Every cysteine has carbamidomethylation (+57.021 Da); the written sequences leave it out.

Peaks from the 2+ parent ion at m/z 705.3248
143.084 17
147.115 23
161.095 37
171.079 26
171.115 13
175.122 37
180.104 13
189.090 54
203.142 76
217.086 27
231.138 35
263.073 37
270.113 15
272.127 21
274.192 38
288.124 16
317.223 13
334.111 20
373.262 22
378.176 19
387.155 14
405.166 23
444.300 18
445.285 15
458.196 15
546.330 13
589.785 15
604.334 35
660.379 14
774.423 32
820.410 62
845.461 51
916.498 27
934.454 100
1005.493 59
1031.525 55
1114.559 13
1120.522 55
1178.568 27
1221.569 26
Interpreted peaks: a2+ = 161.10, b2-H2O+ = 171.08, int. AV = 171.12, y1+ = 175.12, b2+ = 189.09, int. TD = 217.09, int. TDA-H2O = 270.11, b3-H2O+ = 272.13, y2+ = 274.19, int. TDA = 288.12, y3+ = 373.26, b4-H2O+ = 387.16, b4+ = 405.17, y4+ = 444.30, b5-H2O+ = 458.20, y5+ = 604.33, y7+ = 820.41, y8+ = 934.45, y9+ = 1005.49, y10+ = 1120.52, y11+ = 1221.57
Putative IDs:
1) TSTDANDTCAVVR	0.90
Mass error: +6.9 ppm
Explained intensity: 58%
Backbone bonds with an ion: 10 of 12
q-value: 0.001
From protein: Triosephosphate isomerase (tpiA, A0A2R7ZY68)
Organism: Carnobacterium divergens
Precursor neutral mass: 1408.635 Da
Order taken from the database: T1-S2, D7-T8

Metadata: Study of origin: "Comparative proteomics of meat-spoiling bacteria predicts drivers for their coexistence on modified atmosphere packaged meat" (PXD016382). Conditions of this sample: material: bacterial cells; medium: meat simulation medium; time: exponential growth phase. The enzyme used for digestion was trypsin. Mass spectrometer: Q Exactive HF-X. Fragmentation method: HCD.